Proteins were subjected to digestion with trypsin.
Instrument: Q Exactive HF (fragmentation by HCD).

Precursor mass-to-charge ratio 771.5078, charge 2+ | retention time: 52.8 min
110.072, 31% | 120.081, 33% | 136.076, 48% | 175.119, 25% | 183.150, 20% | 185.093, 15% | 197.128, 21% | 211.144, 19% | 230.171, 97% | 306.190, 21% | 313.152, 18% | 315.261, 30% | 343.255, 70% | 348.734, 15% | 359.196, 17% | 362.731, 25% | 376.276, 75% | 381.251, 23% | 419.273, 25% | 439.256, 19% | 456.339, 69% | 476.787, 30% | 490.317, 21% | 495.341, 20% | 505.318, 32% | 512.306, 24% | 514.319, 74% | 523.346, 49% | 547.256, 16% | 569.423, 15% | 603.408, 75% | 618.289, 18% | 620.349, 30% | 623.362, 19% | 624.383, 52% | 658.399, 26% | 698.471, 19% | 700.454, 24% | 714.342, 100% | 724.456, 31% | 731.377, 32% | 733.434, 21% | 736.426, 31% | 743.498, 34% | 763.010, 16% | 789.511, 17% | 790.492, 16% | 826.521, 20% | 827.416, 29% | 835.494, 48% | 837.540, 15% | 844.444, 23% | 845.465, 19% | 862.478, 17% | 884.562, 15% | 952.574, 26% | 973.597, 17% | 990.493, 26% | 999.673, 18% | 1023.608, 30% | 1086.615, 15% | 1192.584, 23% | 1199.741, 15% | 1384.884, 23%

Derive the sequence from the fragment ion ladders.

The precursor, m/z 771.5078 with charge state 2+, has neutral mass 1541.001 Da.

y ions, from the C-terminus, starting at water plus a proton (19.018):
y1 376.276: +357.258 = K(+229.16)
y2 490.317: +114.041 = N
y3 603.408: +113.091 = L/I
y ion 973.597: +370.189 = residues not identified by this step
Subtract the last y ion from the whole peptide (MH+): 568.41 = residues not identified by this step

b-ion series, N-terminus onward, starting at 1.007 (a proton):
b1 343.255: +342.248 = L/I with the terminal +229.16
b2 456.339: +113.084 = L/I
b3 569.423: +113.084 = L/I
b4 698.471: +129.048 = E
b5 826.521: +128.050 = Q

b 826.521 plus y 603.408 differs from the neutral mass plus two protons by 113.09 = L/I

Matched peptide: [+229.1629]-LLLEQILNK[+229.1629]. Calculated mass: 1540.996 Da. Caveat: nothing in these steps tells L from I.

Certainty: 99%
Annotated peaks: tag ion at 230.171 | a1 at 315.261 | b1 at 343.255 | y1 at 376.276 | b2 at 456.339 | y2 at 490.317 | b3 at 569.423 | y3 at 603.408 | b4 at 698.471 | b5 at 826.521 | y6 at 973.597 | y8 at 1199.741
Probable second peptide in the scan: [+229.1629]-GVQPLLDAVTTYLPSPEER, charge 3, m/z 772.09; its peaks: y1 at 175.119 | b3 at 514.319 | y6 at 714.342 | b5 at 724.456 | b6 at 837.540 | b7 at 952.574 | y8 at 990.493 | b8 at 1023.608 | y10 at 1192.584